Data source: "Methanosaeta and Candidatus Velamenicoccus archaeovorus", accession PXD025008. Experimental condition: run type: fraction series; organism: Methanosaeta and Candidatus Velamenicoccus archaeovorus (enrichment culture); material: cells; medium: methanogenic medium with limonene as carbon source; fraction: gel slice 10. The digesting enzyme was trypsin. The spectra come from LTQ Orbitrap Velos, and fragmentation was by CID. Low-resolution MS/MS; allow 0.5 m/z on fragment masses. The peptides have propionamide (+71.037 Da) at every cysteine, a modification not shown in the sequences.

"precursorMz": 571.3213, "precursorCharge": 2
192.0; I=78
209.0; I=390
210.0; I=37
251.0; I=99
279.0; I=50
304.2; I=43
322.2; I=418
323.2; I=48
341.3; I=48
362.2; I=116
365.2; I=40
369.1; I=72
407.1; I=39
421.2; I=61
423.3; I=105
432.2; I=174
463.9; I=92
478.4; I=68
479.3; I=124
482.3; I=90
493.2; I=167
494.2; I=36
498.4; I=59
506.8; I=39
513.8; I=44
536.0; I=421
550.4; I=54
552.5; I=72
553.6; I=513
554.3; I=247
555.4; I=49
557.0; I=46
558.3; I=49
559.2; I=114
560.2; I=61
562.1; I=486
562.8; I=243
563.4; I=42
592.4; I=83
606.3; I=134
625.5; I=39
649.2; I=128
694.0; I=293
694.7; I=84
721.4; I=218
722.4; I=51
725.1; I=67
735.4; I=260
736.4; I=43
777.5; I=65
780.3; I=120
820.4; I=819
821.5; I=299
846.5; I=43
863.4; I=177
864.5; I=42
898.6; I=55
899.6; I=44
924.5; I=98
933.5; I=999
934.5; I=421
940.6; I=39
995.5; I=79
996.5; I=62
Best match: AHIVENLFAK, 99%
Precursor error: -1.0 ppm | Bonds covered: 9 of 9 | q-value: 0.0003 | Measured neutral mass: 1140.628 Da
Fragment assignments:
| m/z | ion |
|---|---|
| 209.0 | b2+ |
| 304.2 | b3-H2O+ |
| 322.2 | b3+ |
| 365.2 | y3+ |
| 421.2 | b4+ |
| 478.4 | y4+ |
| 536.0 | y9++ |
| 550.4 | b5+ |
| 562.1 | p-H2O++ |
| 592.4 | y5+ |
| 721.4 | y6+ |
| 722.4 | y6+ iso1 |
| 777.5 | b7+ |
| 820.4 | y7+ |
| 821.5 | y7+ iso1 |
| 924.5 | b8+ |
| 933.5 | y8+ |
| 934.5 | y8+ iso1 |
| 995.5 | b9+ |
| 996.5 | b9+ iso1 |